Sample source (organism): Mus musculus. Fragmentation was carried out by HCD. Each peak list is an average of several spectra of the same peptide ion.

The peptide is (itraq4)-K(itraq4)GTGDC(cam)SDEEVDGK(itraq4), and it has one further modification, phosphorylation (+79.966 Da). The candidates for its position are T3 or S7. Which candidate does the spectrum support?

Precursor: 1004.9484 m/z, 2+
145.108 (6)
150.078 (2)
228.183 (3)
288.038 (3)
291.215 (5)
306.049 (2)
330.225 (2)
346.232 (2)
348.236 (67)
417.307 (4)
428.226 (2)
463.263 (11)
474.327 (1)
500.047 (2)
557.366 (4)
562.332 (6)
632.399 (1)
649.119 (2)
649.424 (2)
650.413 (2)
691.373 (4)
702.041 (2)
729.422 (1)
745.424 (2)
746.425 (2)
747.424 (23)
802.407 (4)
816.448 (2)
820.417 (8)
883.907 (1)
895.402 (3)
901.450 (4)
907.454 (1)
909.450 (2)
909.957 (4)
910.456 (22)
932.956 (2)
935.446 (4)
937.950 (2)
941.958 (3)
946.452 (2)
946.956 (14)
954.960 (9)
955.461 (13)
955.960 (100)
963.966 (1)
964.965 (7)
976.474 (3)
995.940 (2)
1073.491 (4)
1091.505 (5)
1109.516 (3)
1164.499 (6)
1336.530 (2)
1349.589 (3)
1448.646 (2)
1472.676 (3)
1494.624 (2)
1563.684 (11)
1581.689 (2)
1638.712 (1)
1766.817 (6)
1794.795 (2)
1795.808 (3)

The observation of b4 at 632.399, b5 at 747.424 and b6 at 907.454 is consistent with S7 and inconsistent with T3. So it is S7: (itraq4)-K(itraq4)GTGDC(cam)S(ph)DEEVDGK(itraq4).

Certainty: firm
Peak identities: 145.108 cleaved tag; 291.215 y1; 330.225 y2-H2O; 348.236 y2; 417.307 b1; 463.263 y3; 474.327 b2; 557.366 b3-H2O; 562.332 y4; 632.399 b4; 691.373 y5; 747.424 b5; 802.407 y6-H2O; 820.417 y6; 907.454 b6; 935.446 y7; 955.960 precursor-H3PO4 2+; 976.474 b7-H3PO4; 995.940 precursor-H2O 2+; 1091.505 b8-H3PO4; 1164.499 y9-H3PO4; 1349.589 b10-H3PO4; 1448.646 b11-H3PO4; 1494.624 y13-H3PO4; 1563.684 b12-H3PO4